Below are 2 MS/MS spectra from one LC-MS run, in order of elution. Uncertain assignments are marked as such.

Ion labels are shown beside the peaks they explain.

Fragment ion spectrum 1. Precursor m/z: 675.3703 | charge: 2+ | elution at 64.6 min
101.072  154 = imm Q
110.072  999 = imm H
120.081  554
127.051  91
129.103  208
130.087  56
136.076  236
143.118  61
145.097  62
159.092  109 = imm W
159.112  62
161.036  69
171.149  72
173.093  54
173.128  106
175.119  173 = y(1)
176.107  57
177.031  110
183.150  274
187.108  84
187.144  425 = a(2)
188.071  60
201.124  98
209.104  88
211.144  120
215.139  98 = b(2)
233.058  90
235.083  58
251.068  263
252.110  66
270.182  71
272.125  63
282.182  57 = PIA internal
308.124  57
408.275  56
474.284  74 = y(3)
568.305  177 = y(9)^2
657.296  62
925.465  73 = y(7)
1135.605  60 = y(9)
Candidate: TLPIAHQDWLR [0.50]; something unlisted [0.50]

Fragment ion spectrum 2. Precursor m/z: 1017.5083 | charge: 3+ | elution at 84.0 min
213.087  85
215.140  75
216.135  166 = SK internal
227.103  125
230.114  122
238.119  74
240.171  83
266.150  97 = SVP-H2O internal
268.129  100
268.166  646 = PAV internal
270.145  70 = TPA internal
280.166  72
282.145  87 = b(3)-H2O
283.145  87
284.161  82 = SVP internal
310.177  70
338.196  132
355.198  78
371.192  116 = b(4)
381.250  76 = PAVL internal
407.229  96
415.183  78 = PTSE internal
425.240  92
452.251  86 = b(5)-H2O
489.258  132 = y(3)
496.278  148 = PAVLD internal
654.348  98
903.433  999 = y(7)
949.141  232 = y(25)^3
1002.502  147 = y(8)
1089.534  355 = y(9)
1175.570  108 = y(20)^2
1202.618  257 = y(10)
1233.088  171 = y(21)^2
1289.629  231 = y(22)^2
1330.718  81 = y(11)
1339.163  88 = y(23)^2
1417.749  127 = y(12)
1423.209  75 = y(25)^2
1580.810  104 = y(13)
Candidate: TTPAVLDSDGSYFLYSKLSVPTSEWQR picked at isotope +3 [0.99]

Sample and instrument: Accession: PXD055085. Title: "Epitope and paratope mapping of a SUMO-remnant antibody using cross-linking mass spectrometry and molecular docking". The sample material stems from Oryctolagus sp. 'Rabbit_OD'. The sample: material: purified SUMO-remnant antibody; dose: 1 µg antibody; extract: AspN digest. The technique used to fragment the peptides was HCD.